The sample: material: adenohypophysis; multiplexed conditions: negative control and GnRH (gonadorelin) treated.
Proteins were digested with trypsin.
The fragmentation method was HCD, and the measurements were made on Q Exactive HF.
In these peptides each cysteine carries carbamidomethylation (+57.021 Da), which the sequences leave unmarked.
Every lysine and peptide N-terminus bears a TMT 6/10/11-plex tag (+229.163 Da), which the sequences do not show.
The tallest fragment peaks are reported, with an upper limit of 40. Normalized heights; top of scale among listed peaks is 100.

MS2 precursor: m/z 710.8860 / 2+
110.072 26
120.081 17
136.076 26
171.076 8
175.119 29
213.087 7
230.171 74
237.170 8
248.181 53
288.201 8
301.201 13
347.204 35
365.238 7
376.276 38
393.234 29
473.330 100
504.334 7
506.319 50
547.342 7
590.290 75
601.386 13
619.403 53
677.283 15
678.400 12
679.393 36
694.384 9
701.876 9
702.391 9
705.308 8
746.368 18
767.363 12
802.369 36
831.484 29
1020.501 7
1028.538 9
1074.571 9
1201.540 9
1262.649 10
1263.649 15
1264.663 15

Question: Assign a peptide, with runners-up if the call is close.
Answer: YLIPN[Deamidated]AGDATR, probability 99%

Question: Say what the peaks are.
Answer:
- 136.08: imm Y
- 175.12: y1
- 213.09: int. PN[Deamidated]
- 230.17: cleaved tag
- 347.20: y3
- 365.24: a1
- 393.23: b1
- 506.32: b2
- 590.29: y6
- 601.39: b3-18
- 619.40: b3
- 701.88: precursor-18^2
- 802.37: y8
- 831.48: b5
- 1028.54: y10
- 1074.57: b8

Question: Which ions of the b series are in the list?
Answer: b1, b2, b3, b5 and b8.

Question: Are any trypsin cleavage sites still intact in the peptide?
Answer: Missed sites: 0.